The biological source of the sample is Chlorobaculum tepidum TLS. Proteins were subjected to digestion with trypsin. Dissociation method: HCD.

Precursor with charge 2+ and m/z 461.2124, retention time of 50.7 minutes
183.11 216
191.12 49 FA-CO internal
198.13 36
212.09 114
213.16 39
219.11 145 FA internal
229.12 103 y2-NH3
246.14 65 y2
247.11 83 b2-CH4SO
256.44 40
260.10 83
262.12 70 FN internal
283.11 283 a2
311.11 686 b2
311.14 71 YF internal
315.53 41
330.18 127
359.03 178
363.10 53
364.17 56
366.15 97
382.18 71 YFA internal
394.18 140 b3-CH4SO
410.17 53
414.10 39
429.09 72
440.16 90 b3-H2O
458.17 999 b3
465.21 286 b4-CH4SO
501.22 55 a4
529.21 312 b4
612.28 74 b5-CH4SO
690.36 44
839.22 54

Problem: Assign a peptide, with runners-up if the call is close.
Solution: M[Oxidation]YFAFNL (confidence 95%)

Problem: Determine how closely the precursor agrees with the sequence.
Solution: The deviation from the calculated m/z of 461.2124 is 0.0 ppm.

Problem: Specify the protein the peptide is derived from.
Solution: Serine protease (CT1447, Q8KCH4), residues 499 to 505.